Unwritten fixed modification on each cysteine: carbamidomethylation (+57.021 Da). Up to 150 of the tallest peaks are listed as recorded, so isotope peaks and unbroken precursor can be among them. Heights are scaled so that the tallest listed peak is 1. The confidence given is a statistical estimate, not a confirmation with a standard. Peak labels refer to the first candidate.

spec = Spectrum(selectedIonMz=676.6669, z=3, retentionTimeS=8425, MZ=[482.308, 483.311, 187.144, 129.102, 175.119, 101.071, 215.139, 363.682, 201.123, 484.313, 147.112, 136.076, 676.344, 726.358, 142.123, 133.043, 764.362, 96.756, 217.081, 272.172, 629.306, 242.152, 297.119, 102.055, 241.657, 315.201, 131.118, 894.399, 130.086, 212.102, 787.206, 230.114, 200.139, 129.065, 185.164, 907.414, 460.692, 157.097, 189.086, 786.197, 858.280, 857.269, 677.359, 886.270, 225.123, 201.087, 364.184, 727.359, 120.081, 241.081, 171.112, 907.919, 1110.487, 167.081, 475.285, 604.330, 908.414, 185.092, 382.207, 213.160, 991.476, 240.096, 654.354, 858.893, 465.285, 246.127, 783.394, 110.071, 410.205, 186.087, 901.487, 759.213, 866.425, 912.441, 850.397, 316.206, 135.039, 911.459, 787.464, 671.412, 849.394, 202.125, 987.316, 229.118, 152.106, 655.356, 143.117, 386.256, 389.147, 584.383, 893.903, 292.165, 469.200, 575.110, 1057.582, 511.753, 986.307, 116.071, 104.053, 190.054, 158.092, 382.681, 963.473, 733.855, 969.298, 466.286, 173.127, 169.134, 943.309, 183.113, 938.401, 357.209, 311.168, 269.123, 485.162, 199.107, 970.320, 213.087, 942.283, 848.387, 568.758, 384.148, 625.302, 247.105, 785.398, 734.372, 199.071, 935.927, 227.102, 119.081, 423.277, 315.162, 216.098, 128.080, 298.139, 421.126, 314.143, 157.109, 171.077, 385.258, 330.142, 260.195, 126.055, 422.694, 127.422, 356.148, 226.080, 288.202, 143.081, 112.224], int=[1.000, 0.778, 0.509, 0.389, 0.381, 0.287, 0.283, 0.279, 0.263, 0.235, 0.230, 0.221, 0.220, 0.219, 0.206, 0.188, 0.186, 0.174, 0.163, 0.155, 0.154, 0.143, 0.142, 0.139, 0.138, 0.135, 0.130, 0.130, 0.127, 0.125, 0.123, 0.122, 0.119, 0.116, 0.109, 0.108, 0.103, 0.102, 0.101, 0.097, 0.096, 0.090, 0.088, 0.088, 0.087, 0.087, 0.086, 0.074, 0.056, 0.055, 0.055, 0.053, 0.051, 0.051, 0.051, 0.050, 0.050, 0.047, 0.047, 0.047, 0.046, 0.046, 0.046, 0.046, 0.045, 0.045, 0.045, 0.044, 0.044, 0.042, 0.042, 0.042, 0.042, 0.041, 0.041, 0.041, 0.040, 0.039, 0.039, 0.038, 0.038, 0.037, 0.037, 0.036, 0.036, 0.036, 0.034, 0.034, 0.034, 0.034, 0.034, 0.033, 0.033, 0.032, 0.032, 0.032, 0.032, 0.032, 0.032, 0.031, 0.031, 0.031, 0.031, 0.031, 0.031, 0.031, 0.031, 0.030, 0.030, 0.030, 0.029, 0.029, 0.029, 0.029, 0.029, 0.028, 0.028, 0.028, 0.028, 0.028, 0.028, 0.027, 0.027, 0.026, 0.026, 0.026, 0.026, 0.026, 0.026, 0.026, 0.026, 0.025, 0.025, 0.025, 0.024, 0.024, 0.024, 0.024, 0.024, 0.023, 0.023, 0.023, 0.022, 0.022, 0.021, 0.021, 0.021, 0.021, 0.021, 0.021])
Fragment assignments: a2 at 187.144, y1-H2O at 129.102, b2 at 215.139, y1 at 147.112, imm. Y at 136.076, imm. C(cam) at 133.043, y6 at 764.362, imm. E at 102.055, y1-NH3 at 130.086, y15(2+) at 907.414, y15(2+) M+1 at 907.919, y4 at 475.285, y5 at 604.330, y15(2+) M+2 at 908.414, y8 at 991.476, y14(2+) at 858.893, y14-NH3(2+) at 850.397, imm. M at 104.053, y6(2+) at 382.681, y12(2+) at 733.855, y3-NH3 at 357.209, y2 at 260.195
Likeliest peptide: ITPSYKESMNICETNLK [secure]
Modified residues: only the fixed ones
Precursor error: +4.2 ppm
Backbone bonds with an ion: 9 of 16
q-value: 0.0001
Source protein: MAGUK p55 subfamily member 2 (TRIADDRAFT_63748, B3RRY4)
Order not fixed by the main ion series: I1-T2, S4-Y5, K6-M9, N10-I11, T14-N15

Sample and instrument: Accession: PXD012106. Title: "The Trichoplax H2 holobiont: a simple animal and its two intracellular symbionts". The sample was taken from Trichoplax sp. H2. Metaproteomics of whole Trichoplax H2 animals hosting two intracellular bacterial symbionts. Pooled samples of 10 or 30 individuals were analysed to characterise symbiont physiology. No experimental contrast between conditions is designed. The sample: material: whole animals. The proteins had been digested by trypsin. Recorded with HCD fragmentation (instrument: Q Exactive).